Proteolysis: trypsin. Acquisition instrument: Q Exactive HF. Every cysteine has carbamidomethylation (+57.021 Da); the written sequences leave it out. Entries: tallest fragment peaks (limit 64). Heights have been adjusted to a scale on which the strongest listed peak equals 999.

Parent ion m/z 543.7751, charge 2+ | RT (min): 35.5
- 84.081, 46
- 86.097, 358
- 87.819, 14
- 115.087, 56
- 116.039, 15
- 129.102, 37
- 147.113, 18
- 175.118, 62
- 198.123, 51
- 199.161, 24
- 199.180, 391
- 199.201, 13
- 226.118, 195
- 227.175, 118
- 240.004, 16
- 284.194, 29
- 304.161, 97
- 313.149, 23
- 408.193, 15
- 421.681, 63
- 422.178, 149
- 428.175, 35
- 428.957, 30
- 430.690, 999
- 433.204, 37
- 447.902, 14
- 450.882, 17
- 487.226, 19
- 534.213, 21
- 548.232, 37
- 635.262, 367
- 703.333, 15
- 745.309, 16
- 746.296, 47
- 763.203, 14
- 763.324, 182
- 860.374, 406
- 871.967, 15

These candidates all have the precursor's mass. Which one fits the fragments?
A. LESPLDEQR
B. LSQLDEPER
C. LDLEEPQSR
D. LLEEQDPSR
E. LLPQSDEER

The answer is E. Counting the matched b and y ions gives 2 for A, 3 for B, 2 for C, 5 for D and 9 for E.

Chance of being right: 99%
Ion assignments: 86.097 is imm L/I | 175.118 is y1 | 198.123 is internal PQ-CO | 199.180 is a2 | 226.118 is internal PQ | 227.175 is b2 | 304.161 is y2 | 313.149 is internal PQS | 421.681 is y7-H2O++ | 422.178 is y7-NH3++ | 428.175 is internal PQSD | 430.690 is y7++ | 433.204 is y3 | 548.232 is y4 | 635.262 is y5 | 745.309 is y6-H2O | 746.296 is y6-NH3 | 763.324 is y6 | 860.374 is y7